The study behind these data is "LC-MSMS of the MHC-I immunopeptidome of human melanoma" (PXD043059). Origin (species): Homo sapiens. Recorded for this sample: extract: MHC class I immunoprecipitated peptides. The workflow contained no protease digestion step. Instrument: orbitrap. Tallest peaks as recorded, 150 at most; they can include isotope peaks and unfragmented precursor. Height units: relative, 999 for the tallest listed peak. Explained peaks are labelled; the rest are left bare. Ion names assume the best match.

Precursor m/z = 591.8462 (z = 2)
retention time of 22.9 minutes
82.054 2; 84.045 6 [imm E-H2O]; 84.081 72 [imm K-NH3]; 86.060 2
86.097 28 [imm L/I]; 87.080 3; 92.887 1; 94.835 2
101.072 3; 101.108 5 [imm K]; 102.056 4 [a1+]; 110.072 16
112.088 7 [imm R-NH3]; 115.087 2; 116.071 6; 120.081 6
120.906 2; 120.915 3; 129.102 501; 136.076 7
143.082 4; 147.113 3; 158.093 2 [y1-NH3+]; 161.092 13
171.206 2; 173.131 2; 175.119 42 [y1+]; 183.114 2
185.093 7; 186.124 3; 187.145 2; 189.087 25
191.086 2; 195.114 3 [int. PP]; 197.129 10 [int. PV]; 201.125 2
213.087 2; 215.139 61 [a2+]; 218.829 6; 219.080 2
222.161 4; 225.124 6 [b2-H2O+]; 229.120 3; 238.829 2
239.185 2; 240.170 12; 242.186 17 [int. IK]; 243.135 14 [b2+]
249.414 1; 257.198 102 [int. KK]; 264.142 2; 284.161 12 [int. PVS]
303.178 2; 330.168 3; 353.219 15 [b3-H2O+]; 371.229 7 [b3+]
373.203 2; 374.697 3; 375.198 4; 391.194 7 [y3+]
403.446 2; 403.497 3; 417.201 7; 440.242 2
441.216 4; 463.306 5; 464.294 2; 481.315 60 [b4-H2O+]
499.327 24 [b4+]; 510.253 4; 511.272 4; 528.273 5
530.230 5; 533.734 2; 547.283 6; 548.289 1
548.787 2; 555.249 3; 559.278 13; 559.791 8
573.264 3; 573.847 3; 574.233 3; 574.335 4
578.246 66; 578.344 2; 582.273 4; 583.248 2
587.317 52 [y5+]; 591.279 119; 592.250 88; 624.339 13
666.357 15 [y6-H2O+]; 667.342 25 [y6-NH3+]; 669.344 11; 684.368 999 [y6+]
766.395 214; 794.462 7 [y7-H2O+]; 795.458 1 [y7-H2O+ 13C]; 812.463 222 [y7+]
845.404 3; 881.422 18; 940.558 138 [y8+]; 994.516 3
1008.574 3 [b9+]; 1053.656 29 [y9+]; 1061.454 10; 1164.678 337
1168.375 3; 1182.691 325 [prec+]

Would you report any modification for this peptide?
Modifications to report: none.

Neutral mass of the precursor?
Taking the proton mass 1.00728 off the m/z and then multiplying by 2 gives 1181.678 Da.

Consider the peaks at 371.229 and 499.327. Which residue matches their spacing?
Gap: 128.098 | Match: lysine (K) | Residue mass: 128.095

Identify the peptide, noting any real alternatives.
EIKKPPVSER
Estimated probability: 0.99

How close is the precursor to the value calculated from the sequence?
The m/z should be 591.8457 in theory, so the error is +0.9 ppm.

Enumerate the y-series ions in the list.
y1, y3, y5, y6, y7, y8 and y9.

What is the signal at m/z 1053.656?
m/z 1053.656 is assigned as y9+, that is, the last 9 residues (IKKPPVSER), charge 1+.